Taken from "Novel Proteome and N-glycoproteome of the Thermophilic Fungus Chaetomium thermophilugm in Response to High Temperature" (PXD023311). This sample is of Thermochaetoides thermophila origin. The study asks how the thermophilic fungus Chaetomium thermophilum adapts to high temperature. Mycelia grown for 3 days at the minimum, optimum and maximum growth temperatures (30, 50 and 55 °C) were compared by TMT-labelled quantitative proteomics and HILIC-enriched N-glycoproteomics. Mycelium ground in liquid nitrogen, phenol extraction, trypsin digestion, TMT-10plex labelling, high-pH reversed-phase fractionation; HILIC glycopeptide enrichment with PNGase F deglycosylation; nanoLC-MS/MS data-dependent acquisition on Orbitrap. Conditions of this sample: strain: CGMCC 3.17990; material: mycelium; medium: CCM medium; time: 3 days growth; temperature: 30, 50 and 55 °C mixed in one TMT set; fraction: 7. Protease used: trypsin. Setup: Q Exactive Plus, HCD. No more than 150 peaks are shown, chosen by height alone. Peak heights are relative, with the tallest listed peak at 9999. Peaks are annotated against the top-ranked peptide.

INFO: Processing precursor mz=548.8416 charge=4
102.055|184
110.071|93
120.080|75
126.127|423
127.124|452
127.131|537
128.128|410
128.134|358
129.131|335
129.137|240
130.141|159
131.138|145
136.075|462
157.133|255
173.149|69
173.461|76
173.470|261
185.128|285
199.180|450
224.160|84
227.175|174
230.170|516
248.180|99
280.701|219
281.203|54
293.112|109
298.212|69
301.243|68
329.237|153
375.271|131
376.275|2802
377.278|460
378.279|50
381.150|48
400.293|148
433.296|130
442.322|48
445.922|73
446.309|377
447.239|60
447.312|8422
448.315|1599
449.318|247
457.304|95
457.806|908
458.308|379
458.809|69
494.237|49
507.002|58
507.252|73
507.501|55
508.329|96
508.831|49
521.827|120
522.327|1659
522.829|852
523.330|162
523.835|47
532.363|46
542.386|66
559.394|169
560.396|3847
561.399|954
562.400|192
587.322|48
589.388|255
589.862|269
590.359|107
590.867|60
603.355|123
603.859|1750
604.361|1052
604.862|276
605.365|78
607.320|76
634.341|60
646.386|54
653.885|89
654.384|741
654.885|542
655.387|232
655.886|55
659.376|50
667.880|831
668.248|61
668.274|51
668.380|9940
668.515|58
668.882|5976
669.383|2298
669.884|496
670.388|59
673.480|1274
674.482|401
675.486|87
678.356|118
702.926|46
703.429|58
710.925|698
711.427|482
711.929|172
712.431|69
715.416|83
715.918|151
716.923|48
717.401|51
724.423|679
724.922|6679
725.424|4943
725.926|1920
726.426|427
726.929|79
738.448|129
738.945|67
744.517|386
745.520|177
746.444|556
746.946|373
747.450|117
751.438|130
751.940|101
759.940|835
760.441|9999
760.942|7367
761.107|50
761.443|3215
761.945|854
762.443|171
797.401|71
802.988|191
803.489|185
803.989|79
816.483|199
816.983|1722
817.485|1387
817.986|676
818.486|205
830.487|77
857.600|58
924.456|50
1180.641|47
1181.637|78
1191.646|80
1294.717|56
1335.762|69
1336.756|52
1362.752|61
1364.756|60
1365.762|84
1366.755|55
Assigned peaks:
ion	m/z
E immonium	102.055
tag reporter	126.127
tag reporter	127.124
tag reporter	127.131
tag reporter	128.128
tag reporter	128.134
tag reporter	129.131
tag reporter	129.137
tag reporter	130.141
tag reporter	131.138
Y immonium	136.075
int. LA-CO	157.133
int. LA	185.128
int. LI-CO	199.180
y(2)^2	224.160
int. LI	227.175
cleaved tag	230.170
y(3)^2	280.701
y(3)^2 iso1	281.203
int. EY	293.112
int. LAL	298.212
a(1)	301.243
b(1)	329.237
y(1)	376.275
y(1) iso1	377.278
y(1) iso2	378.279
b(3)^2	400.293
b(2)	442.322
y(2)	447.312
y(2) iso1	448.315
y(2) iso2	449.318
b(4)^2	457.806
b(4)^2 iso1	458.308
b(4)^2 iso2	458.809
b(5)^2	522.327
b(5)^2 iso1	522.829
b(5)^2 iso2	523.330
b(5)^2 iso3	523.835
y(3)-H2O	542.386
y(3)	560.396
y(3) iso1	561.399
y(3) iso2	562.400
b(6)^2	603.859
b(6)^2 iso1	604.361
b(6)^2 iso2	604.862
b(6)^2 iso3	605.365
b(7)-H2O^2	659.376
b(7)^2	668.380
b(7)^2 iso1	668.882
b(7)^2 iso2	669.383
b(7)^2 iso3	669.884
y(4)	673.480
y(4) iso1	674.482
y(4) iso2	675.486
int. IK[TMT6plex]DE	715.416
b(8)-H2O^2	715.918
b(8)^2	724.922
b(8)^2 iso1	725.424
b(8)^2 iso2	725.926
b(8)^2 iso3	726.426
y(5)	744.517
y(5) iso1	745.520
b(9)-H2O^2	751.438
b(9)-H2O^2 iso1	751.940
b(9)^2	760.441
b(9)^2 iso1	760.942
b(9)^2 iso2	761.443
b(9)^2 iso3	761.945
b(10)^2	816.983
b(10)^2 iso1	817.485
b(10)^2 iso2	817.986
b(10)^2 iso3	818.486
y(6)	857.600
b(7)	1335.762
b(7) iso1	1336.756
Possible identities:
* [TMT6plex]-VIK[TMT6plex]DEYELALIAK[TMT6plex]: 0.99
Formula: C94[13C]12H177N18[15N]3O27
Share of listed intensity explained: 88%
Protein's organism: Chaetomium thermophilum
Order not fixed by the main ion series: none